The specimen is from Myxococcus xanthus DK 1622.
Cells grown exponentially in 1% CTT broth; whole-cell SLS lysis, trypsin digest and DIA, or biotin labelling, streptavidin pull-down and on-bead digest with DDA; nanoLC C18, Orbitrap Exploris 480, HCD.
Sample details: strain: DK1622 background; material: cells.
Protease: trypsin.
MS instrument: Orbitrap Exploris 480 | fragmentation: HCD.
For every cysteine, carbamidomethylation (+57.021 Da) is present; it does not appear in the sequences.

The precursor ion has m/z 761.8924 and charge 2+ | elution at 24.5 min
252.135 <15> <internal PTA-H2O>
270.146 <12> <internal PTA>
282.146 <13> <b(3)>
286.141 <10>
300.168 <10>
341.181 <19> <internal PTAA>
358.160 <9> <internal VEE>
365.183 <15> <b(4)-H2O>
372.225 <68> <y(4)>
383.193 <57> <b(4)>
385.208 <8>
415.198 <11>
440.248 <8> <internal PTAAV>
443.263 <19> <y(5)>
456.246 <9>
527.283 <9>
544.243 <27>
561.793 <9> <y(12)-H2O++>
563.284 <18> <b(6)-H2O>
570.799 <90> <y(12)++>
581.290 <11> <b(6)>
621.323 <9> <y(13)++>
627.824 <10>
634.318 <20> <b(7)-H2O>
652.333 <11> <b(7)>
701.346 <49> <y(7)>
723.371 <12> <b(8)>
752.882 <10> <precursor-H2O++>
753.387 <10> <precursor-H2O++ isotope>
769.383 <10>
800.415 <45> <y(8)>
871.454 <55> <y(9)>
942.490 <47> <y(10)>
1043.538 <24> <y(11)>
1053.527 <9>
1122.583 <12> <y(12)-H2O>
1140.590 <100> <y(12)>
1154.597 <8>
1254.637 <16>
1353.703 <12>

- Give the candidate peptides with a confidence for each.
  * [-17.0265]-QGLTPTAAVEEAPGAK, very strong, 99%

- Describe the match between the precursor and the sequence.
  The error is +1.8 ppm relative to the theoretical m/z of 761.8910.

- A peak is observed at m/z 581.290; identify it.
  The identity of the m/z 581.290 peak is b(6): the first 6 residues (QGLTPT), charge 1+.

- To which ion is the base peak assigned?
  Assignment for m/z 1140.590: y(12), i.e. the last 12 residues (PTAAVEEAPGAK), charge 1+.